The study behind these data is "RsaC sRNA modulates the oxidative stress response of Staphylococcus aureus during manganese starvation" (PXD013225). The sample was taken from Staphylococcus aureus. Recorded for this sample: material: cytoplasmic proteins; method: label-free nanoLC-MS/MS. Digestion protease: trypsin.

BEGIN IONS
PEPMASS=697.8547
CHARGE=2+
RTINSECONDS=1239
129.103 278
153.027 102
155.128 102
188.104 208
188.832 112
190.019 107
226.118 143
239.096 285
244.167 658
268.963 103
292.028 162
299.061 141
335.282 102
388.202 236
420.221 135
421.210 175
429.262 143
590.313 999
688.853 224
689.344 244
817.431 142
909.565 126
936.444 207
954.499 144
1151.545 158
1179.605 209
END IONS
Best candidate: NTPQHETQSKPK - 0.90
PTMs: none
Formula: C58H95N19O21
Calculated mass: 1393.6950 Da
Explained intensity: 60%
Bonds covered: 4 of 11
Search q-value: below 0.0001
Neutral mass: 1393.695 Da
Ion assignments: {"244.17": "y2", "817.43": "y7", "954.50": "y8", "1179.61": "y10", "590.31": "y10^2+", "1151.55": "b10", "129.10": "y1-H2O", "188.10": "a2", "688.85": "precursor-H2O^2+", "689.34": "precursor-NH3^2+", "226.12": "internal-PQ"}